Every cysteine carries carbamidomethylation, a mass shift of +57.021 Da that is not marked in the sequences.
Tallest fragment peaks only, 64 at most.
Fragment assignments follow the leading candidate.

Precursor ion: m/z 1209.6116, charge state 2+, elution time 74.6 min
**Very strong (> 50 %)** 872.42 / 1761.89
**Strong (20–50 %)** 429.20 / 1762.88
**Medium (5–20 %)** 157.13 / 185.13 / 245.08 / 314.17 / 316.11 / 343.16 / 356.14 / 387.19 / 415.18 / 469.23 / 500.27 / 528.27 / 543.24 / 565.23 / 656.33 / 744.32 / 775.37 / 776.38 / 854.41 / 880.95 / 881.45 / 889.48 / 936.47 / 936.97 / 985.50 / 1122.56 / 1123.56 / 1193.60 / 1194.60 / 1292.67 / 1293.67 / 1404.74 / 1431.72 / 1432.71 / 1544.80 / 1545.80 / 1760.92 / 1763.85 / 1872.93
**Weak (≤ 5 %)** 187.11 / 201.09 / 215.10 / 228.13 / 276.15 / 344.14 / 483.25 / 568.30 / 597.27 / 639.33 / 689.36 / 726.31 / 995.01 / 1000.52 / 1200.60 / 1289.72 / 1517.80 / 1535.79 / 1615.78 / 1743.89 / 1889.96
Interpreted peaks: 276.15 y2; 185.13 b2; 314.17 b3; 429.20 b4; 528.27 b5; 656.33 b6; 1431.72 b13; 1544.80 b14; 639.33 y11-NH3 2+; 157.13 a2; 500.27 a5; 1200.60 prec-H2O 2+; 316.11 int AED; 343.16 int DVQ; 344.14 int EDV; 356.14 int PEE; 415.18 int AEDV; 469.23 int PEEI; 568.30 int PEEIV; 1432.71 b13 M+1
Potential peptides:
#1 IAEDVQPEEIVAHLPLLCDEK: 65%
#2 another sequence or form: 35%

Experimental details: Sample conditions: organism: Metallosphaera javensis; material: whole cells; treatment: none (host monoculture). Peptides were produced with trypsin as the protease. Fragmentation: HCD; instrument: Orbitrap Exploris 480.